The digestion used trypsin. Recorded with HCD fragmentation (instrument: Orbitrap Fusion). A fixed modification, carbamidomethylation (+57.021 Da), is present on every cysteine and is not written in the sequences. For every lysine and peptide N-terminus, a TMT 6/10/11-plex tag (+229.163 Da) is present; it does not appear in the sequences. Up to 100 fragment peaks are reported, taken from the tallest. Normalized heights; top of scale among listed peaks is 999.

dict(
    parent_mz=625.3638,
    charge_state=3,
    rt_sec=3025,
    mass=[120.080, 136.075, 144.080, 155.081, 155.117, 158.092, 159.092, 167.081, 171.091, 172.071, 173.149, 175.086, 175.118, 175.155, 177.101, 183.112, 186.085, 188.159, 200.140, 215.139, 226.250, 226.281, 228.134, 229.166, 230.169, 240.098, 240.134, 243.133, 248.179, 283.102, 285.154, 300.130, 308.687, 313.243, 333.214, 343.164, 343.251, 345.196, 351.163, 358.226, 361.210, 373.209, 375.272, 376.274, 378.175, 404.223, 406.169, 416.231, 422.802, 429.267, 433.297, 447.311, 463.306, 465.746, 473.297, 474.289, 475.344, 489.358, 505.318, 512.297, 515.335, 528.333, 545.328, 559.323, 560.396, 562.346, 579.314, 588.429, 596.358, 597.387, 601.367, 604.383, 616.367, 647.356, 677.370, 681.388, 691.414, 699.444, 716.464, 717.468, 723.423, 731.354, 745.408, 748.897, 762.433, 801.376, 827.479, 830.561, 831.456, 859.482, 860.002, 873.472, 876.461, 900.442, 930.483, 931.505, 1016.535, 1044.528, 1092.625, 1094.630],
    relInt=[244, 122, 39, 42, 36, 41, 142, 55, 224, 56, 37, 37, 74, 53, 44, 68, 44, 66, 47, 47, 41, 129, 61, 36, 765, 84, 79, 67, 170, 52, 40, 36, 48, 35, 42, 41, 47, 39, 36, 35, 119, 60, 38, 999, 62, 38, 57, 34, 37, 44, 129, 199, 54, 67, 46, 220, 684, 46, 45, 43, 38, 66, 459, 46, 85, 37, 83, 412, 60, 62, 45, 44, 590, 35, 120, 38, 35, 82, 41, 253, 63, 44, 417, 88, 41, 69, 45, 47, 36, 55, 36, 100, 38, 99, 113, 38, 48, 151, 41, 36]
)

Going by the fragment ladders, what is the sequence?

Charge 3+ and m/z 625.3638 put the neutral mass of the precursor at 1873.070 Da.

y-ion ladder, read starting at the C-terminus, from H2O plus a proton (19.018):
y1 376.274: +357.256 = K(+229.16)
y2 475.344: +99.070 = V
y3 588.429: +113.085 = L/I
y4 717.468: +129.039 = E
y5 830.561: +113.093 = L/I
Spacing between the final y ion and MH+: 1043.52 = an unassigned stretch

Beginning at a proton (1.007), read the b ions from the N-terminus:
b1 361.210: +360.203 = M with the terminal +229.16
b2 474.289: +113.079 = L/I
b3 545.328: +71.039 = A
b4 616.367: +71.039 = A
b5 745.408: +129.041 = E
b6 873.472: +128.064 = Q
b7 930.483: +57.011 = G
b8 1044.528: +114.045 = N

Record: peptide MIAAEQGNLEIVK, matched; mass 1873.075 Da, calculated. The ladders do not distinguish L from I.

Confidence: near certain, 99%
Interpreted peaks: 376.274 is y1, 475.344 is y2, 588.429 is y3, 717.468 is y4, 830.561 is y5, 361.210 is b1, 474.289 is b2, 545.328 is b3, 616.367 is b4, 745.408 is b5, 873.472 is b6, 930.483 is b7, 1044.528 is b8, 333.214 is a1, 1016.535 is a8, 158.092 is int(QG-28), 172.071 is int(GN), 186.085 is int(QG), 200.140 is int(NL-28), 215.139 is int(LE-28), 228.134 is int(NL), 243.133 is int(LE), 285.154 is int(GNL), 300.130 is int(QGN), 230.169 is whole tag